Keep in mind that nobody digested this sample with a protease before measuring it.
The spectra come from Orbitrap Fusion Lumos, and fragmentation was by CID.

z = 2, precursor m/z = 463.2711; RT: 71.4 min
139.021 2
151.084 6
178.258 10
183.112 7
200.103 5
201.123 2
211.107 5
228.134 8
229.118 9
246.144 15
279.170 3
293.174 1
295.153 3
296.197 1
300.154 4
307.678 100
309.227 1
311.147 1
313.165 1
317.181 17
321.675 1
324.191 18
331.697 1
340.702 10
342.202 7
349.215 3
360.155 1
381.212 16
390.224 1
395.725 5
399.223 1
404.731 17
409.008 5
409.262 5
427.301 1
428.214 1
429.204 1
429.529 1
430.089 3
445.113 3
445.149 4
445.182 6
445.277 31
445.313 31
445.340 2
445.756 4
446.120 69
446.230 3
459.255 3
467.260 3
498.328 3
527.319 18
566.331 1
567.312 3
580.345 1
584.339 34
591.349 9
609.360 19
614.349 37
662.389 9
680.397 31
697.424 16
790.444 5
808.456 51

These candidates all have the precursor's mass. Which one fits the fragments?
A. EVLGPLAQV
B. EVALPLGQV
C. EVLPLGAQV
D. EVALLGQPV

A
A count of matched b and y ions gives 11 for A, 6 for B, 9 for C and 4 for D.

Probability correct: 99%
Fragment ions: [(808.456, "b8"), (584.339, "y6"), (680.397, "b7"), (609.360, "b6"), (324.191, "b3-H2O"), (527.319, "y5"), (317.181, "y3"), (697.424, "y7"), (381.212, "b4-H2O"), (246.144, "y2"), (591.349, "b6-H2O"), (229.118, "b2"), (662.389, "b7-H2O"), (228.134, "y2-H2O"), (342.202, "b3"), (790.444, "b8-H2O"), (200.103, "int(AQ)"), (211.107, "b2-H2O"), (300.154, "y3-NH3"), (567.312, "y6-NH3"), (201.123, "a2"), (399.223, "b4")]